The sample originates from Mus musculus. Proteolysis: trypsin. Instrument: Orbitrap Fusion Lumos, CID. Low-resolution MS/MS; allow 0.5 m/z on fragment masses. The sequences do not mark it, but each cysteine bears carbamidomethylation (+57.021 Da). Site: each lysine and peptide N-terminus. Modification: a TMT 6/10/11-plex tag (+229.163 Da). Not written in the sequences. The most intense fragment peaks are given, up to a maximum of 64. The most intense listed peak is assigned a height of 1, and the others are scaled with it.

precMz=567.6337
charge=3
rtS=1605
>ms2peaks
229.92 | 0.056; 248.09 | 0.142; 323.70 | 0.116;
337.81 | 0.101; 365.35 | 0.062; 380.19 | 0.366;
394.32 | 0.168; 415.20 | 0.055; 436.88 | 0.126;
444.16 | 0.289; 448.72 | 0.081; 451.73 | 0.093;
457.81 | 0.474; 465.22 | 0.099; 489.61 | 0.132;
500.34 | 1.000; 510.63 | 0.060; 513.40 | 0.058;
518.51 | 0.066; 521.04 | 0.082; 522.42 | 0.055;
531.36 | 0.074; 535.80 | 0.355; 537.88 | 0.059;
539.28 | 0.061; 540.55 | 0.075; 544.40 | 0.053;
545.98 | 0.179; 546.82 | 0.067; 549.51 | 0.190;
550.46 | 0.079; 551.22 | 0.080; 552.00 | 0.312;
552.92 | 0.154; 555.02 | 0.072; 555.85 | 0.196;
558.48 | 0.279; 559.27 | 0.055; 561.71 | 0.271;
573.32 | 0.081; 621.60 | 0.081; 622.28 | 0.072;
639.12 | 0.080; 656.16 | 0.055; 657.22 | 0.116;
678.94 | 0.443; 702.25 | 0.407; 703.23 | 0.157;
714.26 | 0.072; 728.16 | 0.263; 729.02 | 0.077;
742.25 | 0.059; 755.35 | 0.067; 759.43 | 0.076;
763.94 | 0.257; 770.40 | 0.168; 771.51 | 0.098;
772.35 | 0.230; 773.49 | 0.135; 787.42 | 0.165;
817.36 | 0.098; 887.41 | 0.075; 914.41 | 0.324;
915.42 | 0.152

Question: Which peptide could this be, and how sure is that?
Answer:
1. RNSSLPDENNVAR (almost certain, 99%)

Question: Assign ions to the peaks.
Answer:
ion	m/z
b2 or b7++	500.34
y8++	457.81
b10++	678.94
y6	702.25
y8	914.41
p-H2O+++	561.71
b12++	763.94
b8-H2O++	555.85
b5++	394.32
b5-NH3	770.40
b5	787.42
y6 isotope	703.23
y8 isotope	915.42
b4++	337.81
b5-NH3 isotope	771.51
y7	817.36
y5	573.32

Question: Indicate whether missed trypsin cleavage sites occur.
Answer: 1 (after R1).

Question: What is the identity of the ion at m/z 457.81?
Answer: What appears at m/z 457.81 is y8++, namely the last 8 residues (PDENNVAR), charge 2+.

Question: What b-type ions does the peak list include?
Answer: b4, b5, b10 and b12.